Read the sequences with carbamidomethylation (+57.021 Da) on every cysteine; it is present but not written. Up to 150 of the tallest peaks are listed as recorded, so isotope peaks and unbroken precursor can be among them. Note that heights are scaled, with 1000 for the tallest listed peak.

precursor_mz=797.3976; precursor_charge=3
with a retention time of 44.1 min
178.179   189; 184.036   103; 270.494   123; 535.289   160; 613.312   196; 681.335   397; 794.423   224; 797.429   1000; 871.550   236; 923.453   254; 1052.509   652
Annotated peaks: 613.312 -> b11++ | 681.335 -> y6+ | 794.423 -> y7+ | 923.453 -> y8+ | 1052.509 -> y9+
Best candidate: GKDVVHQM[+15.9949]SVQLEELYNGATR
Estimated confidence: 0.90
Matched intensity: 49%
Bond coverage: 5 of 20
Taxon: Drosophila melanogaster
Observed mass: 2389.171 Da

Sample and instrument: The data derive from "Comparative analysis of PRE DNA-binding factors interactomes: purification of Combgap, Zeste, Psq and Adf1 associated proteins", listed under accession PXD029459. The sample derives from Drosophila melanogaster. Sample details: strain: S2 cells; material: nuclear extract; extract: immunoprecipitation eluate. Cleavage enzyme: trypsin. Instrument = Orbitrap Fusion Lumos.